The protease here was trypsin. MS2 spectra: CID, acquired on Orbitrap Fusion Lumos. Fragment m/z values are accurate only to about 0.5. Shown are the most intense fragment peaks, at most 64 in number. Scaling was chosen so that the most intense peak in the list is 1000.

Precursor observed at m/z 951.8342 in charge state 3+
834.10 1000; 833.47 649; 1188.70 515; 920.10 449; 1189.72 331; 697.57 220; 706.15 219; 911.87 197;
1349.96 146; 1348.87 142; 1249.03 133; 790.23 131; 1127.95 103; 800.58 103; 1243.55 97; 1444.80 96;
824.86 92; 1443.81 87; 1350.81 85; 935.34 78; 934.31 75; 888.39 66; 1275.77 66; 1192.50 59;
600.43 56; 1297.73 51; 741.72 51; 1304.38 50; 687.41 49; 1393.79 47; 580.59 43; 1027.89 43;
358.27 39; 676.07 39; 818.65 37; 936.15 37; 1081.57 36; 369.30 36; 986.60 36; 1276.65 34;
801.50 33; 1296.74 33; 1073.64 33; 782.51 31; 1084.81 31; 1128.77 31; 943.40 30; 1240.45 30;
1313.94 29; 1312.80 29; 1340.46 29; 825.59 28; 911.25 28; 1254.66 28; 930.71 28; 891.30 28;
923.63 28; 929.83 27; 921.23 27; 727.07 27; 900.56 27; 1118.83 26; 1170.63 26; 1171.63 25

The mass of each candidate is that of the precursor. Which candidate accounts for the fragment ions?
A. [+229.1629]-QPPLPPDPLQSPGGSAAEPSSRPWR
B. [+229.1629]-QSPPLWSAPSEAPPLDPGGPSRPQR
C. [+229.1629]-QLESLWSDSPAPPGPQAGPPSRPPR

Option C.

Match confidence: confident
Fragment ions: y3 (369.30), y14²⁺ (706.15), y15²⁺ (741.72), y16²⁺ (790.23), y17²⁺ (833.47), y22²⁺ (1127.95), y24²⁺ (1249.03), b1 (358.27), b3 (600.43), b4 (687.41), b5 (800.58), b6 (986.60), b7 (1073.64), b8 (1188.70), b9 (1275.77), b11 (1443.81), b22²⁺ (1243.55), b24²⁺ (1340.46), y13-NH3 (1296.74), y14-NH3 (1393.79), b5-H2O (782.51), b8-H2O (1170.63), y17-H2O²⁺ or y17-NH3²⁺ (824.86), b5+i (801.50), b8+i (1189.72), b9+i (1276.65), b11+i (1444.80)